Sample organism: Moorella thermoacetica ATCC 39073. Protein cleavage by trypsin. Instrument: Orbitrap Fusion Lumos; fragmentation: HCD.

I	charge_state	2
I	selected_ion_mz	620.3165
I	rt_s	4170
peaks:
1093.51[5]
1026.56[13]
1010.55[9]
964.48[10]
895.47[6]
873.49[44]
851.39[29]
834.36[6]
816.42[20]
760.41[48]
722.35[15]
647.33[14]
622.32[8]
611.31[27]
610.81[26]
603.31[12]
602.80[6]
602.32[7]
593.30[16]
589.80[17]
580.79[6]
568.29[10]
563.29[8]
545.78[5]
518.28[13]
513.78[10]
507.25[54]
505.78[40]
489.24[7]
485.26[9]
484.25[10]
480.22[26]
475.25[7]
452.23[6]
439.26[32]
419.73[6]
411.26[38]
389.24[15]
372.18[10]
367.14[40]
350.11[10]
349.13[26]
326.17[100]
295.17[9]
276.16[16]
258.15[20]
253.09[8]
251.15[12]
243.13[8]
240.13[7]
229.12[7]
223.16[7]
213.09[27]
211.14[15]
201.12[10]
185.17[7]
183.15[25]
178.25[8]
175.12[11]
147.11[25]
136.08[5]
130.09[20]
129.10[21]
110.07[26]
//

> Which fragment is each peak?
| m/z | ion |
|---|---|
| 760.41 | y6 |
| 873.49 | y7 |
| 367.14 | b3 |
| 505.78 | y8++ |
| 851.39 | b7 |
| 611.31 | precursor-H2O++ |
| 349.13 | b3-H2O |
| 110.07 | immonium H |
| 480.22 | b4 |
| 147.11 | y1 |
| 129.10 | y1-H2O |
| 258.15 | y2-H2O |
| 130.09 | y1-NH3 |
| 276.16 | y2 |
| 593.30 | b5 |
| 389.24 | y3 |
| 722.35 | b6 |
| 647.33 | y5 |
| 518.28 | y4 |
| 251.15 | int(HL) |
| 372.18 | int(LEE) |
| 964.48 | b8 |
| 350.11 | b3-NH3 |
| 1010.55 | y8 |
| 485.26 | int(LLEE) |
| 243.13 | int(LE) |
| 253.09 | int(DH) |
| 563.29 | y9++ |
| 223.16 | int(HL-CO) |
| 452.23 | a4 |
| 834.36 | b7-NH3 |
| 1093.51 | b9 |

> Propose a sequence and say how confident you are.
NDHLLEELEK, very high

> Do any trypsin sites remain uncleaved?
No site was missed.

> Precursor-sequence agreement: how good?
Compared with the calculated m/z (620.3144), the error amounts to +3.4 ppm.

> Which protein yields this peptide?
Global transcriptional regulator CodY (codY, Q2RJP4), residues 250 to 259; the same sequence is also encoded elsewhere (other genes: 1).